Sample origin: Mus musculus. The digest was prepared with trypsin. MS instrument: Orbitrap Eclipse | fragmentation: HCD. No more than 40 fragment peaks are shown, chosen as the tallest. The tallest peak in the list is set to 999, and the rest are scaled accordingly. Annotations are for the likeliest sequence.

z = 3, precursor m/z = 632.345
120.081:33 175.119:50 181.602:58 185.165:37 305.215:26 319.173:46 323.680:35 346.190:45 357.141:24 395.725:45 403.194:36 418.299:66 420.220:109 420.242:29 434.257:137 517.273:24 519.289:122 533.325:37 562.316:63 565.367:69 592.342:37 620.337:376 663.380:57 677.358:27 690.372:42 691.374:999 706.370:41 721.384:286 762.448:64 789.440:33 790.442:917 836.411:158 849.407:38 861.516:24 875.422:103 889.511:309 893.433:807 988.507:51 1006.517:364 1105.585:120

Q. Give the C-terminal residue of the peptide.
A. R (arginine).

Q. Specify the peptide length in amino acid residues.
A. Its length is 15 residues.

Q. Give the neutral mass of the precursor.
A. Applying (m/z − 1.00728) × 3 yields 1894.013 Da.

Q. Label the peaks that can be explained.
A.
175.119 y(1)+
305.215 intact tag
319.173 y(3)+
403.194 y(4)-NH3+
420.220 y(4)+
434.257 b(1)+
519.289 y(5)+
592.342 a(2)+
620.337 b(2)+
663.380 a(3)+
691.374 b(3)+
721.384 y(7)+
762.448 a(4)+
790.442 b(4)+
836.411 y(8)+
861.516 a(5)+
875.422 y(9)-H2O+
889.511 b(5)+
893.433 y(9)+
988.507 y(10)-H2O+
1006.517 y(10)+
1105.585 y(11)+

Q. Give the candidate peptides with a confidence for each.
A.
1. [TMTpro]-EWAVVLGDTTVTSGR - confident

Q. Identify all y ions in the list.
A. y1, y3, y4, y5, y7, y8, y9, y10 and y11.